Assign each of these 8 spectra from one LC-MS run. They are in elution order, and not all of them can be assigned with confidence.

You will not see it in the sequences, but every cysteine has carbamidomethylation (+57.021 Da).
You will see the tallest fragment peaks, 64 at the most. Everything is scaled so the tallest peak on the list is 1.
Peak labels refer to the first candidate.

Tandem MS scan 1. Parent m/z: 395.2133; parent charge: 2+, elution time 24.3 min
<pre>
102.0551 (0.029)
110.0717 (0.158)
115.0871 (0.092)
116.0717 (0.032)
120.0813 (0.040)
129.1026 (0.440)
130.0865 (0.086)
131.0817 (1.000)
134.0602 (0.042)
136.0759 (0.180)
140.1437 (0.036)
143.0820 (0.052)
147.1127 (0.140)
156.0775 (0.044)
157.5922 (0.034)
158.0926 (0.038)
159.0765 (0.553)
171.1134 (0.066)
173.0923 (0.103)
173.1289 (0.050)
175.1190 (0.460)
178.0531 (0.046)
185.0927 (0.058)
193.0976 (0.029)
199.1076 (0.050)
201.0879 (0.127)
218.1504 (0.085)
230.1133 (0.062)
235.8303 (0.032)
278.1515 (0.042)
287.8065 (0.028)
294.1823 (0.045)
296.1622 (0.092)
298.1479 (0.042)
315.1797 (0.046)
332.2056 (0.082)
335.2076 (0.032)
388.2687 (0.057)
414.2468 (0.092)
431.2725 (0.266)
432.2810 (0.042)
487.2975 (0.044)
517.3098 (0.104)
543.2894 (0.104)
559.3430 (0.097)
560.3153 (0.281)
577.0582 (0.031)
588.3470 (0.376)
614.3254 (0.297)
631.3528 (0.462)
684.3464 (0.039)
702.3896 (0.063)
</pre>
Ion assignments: 102.0551: imm. E, 115.0871: AA-CO internal, 131.0817: a(2), 143.0820: AA internal, 158.0926: y(1)-NH3, 159.0765: b(2), 173.0923: AE-CO internal, 175.1190: y(1), 201.0879: AE internal, 230.1133: b(3), 315.1797: y(2)-NH3, 332.2056: y(2), 414.2468: y(3)-NH3, 431.2725: y(3), 543.2894: y(4)-NH3, 560.3153: y(4), 614.3254: y(5)-NH3, 631.3528: y(5), 702.3896: y(6)
Putative peptide: SAAEVR(+0.98)R
Confidence: 0.90

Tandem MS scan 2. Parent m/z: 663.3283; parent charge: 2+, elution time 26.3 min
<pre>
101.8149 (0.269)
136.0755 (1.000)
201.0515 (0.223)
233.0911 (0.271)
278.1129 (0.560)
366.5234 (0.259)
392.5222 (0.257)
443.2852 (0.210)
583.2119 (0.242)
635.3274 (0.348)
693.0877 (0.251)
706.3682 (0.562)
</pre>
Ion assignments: 136.0755: imm. Y, 278.1129: b(2), 635.3274: y(6), 706.3682: y(7)
Putative peptide: YNAN(+0.98)RASSVQSK
Confidence: 0.30
Also possible: YNANRASSVQ(+0.98)SK [0.05]

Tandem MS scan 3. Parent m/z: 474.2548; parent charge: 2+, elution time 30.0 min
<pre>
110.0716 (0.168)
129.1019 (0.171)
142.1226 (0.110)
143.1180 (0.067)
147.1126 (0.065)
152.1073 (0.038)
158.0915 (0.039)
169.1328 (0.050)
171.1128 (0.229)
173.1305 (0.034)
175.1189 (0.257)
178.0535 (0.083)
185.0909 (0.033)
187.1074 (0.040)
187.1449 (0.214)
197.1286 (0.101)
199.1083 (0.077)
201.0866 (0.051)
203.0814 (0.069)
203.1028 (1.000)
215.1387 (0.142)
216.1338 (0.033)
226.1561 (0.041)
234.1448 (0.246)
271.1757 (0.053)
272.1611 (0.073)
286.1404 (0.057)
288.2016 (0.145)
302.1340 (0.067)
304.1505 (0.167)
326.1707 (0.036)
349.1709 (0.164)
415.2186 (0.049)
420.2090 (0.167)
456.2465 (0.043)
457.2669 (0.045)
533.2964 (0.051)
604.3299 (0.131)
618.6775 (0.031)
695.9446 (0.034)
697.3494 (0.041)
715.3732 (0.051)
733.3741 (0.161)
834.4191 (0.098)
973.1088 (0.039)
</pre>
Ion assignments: 129.1019: y(1)-H2O, 147.1126: y(1), 187.1449: a(2), 197.1286: b(2)-H2O, 215.1387: b(2), 216.1338: y(2)-H2O, 234.1448: y(2), 302.1340: TEA internal, 326.1707: b(3)-H2O, 349.1709: y(3), 415.2186: b(4), 420.2090: y(4), 533.2964: y(5), 604.3299: y(6), 733.3741: y(7), 834.4191: y(8)
Putative peptide: LTEAIAN(+0.98)SK
Confidence: 0.99

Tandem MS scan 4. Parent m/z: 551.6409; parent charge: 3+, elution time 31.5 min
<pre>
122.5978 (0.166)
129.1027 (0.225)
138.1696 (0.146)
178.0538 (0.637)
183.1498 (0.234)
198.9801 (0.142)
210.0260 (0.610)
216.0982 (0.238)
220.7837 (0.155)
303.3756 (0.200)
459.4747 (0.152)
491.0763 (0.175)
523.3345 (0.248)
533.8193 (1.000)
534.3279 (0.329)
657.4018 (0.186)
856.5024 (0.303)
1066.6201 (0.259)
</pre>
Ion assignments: 129.1027: y(1)-H2O, 533.8193: y(10) 2+, 657.4018: y(6), 856.5024: y(8), 1066.6201: y(10)
Putative peptide: N(+0.98)ERSVPIAQTGPVRK
Confidence: 0.60

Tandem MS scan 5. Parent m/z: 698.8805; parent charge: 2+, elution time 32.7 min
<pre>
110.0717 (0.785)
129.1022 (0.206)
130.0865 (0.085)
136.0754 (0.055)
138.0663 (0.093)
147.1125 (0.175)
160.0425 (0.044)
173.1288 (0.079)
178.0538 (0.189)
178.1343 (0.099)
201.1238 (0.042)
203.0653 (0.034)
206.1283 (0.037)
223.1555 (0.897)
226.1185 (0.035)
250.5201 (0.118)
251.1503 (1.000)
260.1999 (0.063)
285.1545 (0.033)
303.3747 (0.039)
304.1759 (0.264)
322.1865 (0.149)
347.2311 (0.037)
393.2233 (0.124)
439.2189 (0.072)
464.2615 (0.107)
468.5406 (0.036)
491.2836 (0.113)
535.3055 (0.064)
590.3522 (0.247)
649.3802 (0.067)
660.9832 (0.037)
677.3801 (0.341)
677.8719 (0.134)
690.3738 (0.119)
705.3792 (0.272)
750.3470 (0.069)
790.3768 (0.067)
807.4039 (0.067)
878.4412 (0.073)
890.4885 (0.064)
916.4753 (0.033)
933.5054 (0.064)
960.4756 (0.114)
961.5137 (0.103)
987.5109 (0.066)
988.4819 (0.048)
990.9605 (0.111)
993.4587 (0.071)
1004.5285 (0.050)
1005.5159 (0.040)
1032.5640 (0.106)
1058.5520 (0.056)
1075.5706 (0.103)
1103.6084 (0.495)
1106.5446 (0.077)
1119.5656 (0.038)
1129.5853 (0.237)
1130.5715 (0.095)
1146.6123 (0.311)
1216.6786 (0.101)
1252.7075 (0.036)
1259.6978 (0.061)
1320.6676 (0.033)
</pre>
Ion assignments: 110.0717: imm. H, 129.1022: y(1)-H2O, 130.0865: y(1)-NH3, 147.1125: y(1), 173.1288: SI-CO internal, 201.1238: SI internal, 223.1555: a(2), 251.1503: b(2), 260.1999: y(2), 285.1545: AAAA internal, 304.1759: b(3)-H2O, 322.1865: b(3), 347.2311: y(3), 393.2233: b(4), 464.2615: b(5), 491.2836: y(5), 535.3055: b(6), 590.3522: y(6), 690.3738: p-NH3 2+, 705.3792: y(7), 790.3768: b(8)-NH3, 807.4039: b(8), 916.4753: y(9)-NH3, 933.5054: y(9), 987.5109: y(10)-NH3, 1004.5285: y(10), 1058.5520: y(11)-NH3, 1075.5706: y(11), 1119.5656: b(12)-H2O, 1129.5853: y(12)-NH3, 1146.6123: y(12), 1259.6978: y(13)
Putative peptide: HLAAAAR(+0.98)DVGSSIK
Confidence: 0.90

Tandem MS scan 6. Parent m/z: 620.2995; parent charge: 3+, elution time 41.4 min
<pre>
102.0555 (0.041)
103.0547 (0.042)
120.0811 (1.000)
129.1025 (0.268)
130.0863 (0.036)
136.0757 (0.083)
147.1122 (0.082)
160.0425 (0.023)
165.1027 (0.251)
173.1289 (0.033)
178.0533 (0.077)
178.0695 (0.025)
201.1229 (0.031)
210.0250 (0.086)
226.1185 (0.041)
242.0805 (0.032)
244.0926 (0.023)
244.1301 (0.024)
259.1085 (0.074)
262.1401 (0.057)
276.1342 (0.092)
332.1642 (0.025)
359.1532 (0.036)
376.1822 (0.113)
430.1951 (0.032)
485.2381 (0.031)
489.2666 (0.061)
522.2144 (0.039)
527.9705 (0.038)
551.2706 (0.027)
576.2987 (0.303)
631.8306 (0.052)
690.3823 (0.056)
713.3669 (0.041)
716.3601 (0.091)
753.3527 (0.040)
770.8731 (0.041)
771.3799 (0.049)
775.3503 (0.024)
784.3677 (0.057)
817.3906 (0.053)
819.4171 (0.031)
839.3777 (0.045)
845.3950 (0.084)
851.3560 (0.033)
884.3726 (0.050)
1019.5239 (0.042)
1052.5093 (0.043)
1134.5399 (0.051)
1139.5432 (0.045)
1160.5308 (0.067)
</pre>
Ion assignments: 102.0555: imm. E, 120.0811: imm. F, 129.1025: y(1)-H2O, 130.0863: y(1)-NH3, 136.0757: imm. Y, 147.1122: y(1), 173.1289: SL-CO internal, 201.1229: SL internal, 244.0926: QD internal, 244.1301: y(2)-H2O, 259.1085: b(2)-NH3, 262.1401: y(2), 276.1342: b(2), 359.1532: y(3)-NH3, 376.1822: y(3), 430.1951: SLND internal, 489.2666: y(4), 576.2987: y(5), 884.3726: b(7)
Putative peptide: FQDYKDSLERSLNDK as its M+1 isotope
Confidence: 0.50
Also possible: FQDYKDSLERSLN(+0.98)DK [0.35]

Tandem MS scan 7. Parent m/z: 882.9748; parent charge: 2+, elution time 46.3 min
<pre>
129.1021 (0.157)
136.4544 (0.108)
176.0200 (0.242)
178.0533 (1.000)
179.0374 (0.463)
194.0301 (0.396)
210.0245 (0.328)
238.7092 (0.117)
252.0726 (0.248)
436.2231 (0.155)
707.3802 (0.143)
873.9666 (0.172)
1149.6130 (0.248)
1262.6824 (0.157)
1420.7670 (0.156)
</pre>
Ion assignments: 129.1021: y(1)-H2O, 436.2231: y(4), 707.3802: y(7), 873.9666: p-H2O 2+, 1149.6130: y(11), 1262.6824: y(12), 1420.7670: y(14)
Putative peptide: KSEGTLTIIDTGIGMTK
Confidence: 0.90

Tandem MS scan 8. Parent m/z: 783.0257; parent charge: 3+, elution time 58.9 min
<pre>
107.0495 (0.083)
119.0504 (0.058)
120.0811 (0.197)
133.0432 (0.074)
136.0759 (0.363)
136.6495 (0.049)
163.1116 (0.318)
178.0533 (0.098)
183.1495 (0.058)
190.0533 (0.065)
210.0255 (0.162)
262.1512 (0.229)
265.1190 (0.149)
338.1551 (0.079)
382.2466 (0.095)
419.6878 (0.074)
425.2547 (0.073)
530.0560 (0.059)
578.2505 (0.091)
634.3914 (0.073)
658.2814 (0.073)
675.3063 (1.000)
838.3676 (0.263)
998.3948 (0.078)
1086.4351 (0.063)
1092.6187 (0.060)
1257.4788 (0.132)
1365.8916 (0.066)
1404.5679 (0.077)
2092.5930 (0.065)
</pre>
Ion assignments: 120.0811: imm. F, 133.0432: imm. C(cam), 136.0759: imm. Y, 262.1512: y(2), 265.1190: a(2), 338.1551: y(6) 2+, 419.6878: y(7) 2+, 578.2505: y(5), 658.2814: y(6)-NH3, 675.3063: y(6), 838.3676: y(7), 998.3948: y(8), 1257.4788: y(11)
Putative peptide: EYPLGRILFGDSCYPSNDSR as its M+1 isotope
Confidence: 0.90

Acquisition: Digest: trypsin. Spectra were recorded on Q Exactive using HCD fragmentation.